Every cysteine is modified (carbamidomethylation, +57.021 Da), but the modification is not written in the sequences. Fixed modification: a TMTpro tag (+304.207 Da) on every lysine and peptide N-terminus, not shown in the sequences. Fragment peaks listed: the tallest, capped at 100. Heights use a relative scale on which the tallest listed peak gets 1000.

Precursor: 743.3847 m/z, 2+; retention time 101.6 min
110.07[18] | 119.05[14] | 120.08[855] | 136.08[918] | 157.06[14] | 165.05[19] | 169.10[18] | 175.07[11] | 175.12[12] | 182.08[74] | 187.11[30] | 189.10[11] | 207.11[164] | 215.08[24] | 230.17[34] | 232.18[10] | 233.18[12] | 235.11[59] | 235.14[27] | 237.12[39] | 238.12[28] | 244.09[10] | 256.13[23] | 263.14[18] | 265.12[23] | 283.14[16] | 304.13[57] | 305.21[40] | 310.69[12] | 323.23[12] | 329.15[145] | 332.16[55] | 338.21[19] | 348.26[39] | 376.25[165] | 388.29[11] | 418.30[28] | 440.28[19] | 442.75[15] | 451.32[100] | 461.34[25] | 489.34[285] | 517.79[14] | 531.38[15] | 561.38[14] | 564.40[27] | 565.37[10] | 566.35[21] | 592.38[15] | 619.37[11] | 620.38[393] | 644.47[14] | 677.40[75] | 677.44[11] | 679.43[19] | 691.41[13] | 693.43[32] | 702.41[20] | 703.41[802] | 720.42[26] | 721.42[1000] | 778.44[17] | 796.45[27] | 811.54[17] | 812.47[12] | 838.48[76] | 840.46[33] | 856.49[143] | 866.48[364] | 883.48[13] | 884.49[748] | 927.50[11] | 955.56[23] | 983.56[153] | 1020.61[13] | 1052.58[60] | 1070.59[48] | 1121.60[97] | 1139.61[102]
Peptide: AIMTYVSSFY
ID confidence: confident, 99%
Chemical formula: C64[13C]7H105N11[15N]2O19S
Precursor mass error: +0.2 ppm
Bond coverage: 9 of 9
Cleavage: one end was not made by the enzyme
Residues the ladder does not order: none
Explained peaks: 120.08 is immonium F | 136.08 is immonium Y | 157.06 is internal-SS-H2O | 169.10 is internal-VS-H2O | 175.07 is internal-SS | 182.08 is y1 | 187.11 is internal-VS | 207.11 is internal-SF-CO | 235.11 is internal-SF | 235.14 is internal-YV-CO | 237.12 is internal-TY-CO | 263.14 is internal-YV | 265.12 is internal-TY | 305.21 is whole tag | 329.15 is y2 | 348.26 is a1 | 376.25 is b1 | 461.34 is a2 | 489.34 is b2 | 592.38 is a3 | 620.38 is b3 | 693.43 is a4 | 703.41 is b4-H2O | 721.42 is b4 | 856.49 is a5 | 866.48 is b5-H2O | 884.49 is b5 | 955.56 is a6 | 983.56 is b6 | 1052.58 is b7-H2O | 1070.59 is b7 | 1139.61 is b8-H2O

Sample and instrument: Organism: Rattus norvegicus. Conditions of this sample: material: hippocampus; time: young adult (8 weeks old at start); tmt mix: ethanol gavage and water gavage rats; fraction: 18. enzyme=trypsin. MS used: Q Exactive HF.